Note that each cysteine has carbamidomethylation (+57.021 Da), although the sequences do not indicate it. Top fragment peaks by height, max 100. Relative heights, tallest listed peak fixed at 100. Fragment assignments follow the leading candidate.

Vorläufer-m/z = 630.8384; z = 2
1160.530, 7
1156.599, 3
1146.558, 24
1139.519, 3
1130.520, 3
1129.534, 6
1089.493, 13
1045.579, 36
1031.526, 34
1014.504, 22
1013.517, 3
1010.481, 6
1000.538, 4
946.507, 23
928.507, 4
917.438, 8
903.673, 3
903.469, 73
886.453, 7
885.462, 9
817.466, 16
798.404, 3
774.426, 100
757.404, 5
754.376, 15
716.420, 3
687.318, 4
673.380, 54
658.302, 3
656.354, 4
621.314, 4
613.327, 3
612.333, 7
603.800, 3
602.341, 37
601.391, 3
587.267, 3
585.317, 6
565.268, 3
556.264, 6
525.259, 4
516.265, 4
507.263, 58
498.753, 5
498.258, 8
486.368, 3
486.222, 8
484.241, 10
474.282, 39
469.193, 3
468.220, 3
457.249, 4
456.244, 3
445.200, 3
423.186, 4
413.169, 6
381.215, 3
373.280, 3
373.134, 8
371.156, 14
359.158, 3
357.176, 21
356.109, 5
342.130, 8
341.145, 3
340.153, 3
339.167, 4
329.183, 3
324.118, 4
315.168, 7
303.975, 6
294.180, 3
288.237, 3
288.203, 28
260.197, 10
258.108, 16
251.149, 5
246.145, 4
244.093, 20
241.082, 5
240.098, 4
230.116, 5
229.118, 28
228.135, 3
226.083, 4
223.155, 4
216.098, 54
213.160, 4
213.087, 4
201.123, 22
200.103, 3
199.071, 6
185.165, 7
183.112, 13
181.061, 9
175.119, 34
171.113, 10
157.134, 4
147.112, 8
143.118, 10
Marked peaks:
m/z 147.112: y1
m/z 260.197: y2
m/z 373.280: y3
m/z 486.368: y4
m/z 601.391: y5
m/z 716.420: y6
m/z 817.466: y7
m/z 946.507: y8
m/z 1045.579: y9
m/z 216.098: b2
m/z 315.168: b3
m/z 928.507: y8-18
m/z 1156.599: y10-17
m/z 199.071: b2-17
Top candidate: SQVETDDLILK, probability 99%
Mods: none
Formula: C54H93N13O21
Monoisotopic mass: 1259.6609 Da
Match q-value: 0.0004
Taxon: Bos taurus
Precursor neutral mass: 1259.662 Da
Residues whose order the peaks leave open: S1-Q2

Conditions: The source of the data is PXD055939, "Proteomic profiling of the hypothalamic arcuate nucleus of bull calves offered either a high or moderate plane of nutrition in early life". The sample analysed here came from Bos taurus. Sample conditions: material: hypothalamic arcuate nucleus. The digestion used trypsin. Peptides were fragmented with HCD and the spectra were recorded on Q Exactive HF.